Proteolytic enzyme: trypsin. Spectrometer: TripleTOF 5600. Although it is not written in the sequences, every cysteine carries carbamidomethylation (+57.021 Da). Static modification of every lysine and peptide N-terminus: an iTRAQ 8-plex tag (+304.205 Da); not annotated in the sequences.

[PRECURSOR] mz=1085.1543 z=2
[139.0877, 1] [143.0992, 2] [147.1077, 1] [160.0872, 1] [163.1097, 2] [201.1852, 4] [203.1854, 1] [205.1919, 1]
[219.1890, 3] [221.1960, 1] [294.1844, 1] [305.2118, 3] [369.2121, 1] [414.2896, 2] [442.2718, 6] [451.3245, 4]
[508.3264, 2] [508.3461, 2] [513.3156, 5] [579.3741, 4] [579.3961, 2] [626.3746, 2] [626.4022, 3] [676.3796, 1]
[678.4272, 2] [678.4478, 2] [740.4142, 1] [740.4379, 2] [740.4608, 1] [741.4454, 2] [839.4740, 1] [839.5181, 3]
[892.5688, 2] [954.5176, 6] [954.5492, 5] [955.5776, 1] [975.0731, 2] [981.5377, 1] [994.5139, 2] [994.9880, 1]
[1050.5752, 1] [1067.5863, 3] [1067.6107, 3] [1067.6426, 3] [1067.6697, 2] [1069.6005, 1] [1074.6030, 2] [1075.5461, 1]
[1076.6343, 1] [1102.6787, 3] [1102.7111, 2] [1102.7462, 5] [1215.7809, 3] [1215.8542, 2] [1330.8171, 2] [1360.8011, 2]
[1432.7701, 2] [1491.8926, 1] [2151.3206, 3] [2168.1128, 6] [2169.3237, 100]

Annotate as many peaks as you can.
451.32 = y1; 508.35 = y2; 579.37 = y3; 678.45 = y4; 892.57 = y6; 1102.71 = y8; 1215.78 = y9; 1330.82 = y10; 442.27 = b1; 513.32 = b2; 626.40 = b3; 740.44 = b4; 839.52 = b5; 954.52 = b6; 1067.61 = b7; 1491.89 = b11; 1050.58 = b7-NH3; 1360.80 = b10-H2O; 1076.63 = precursor-NH3++; 2169.32 = precursor; 305.21 = tag ion

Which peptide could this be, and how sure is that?
HALNVDIPITLVAGK, probability 0.90

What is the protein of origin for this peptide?
Beta-galactosidase (Ahy_A08g039298, A0A445BVV8), residues 548 to 562.

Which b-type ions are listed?
b1, b2, b3, b4, b5, b6, b7 and b11.

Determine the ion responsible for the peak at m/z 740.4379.
It is b4 at m/z 740.4379: the first 4 residues (HALN), charge 1+.

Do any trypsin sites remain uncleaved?
No missed cleavages.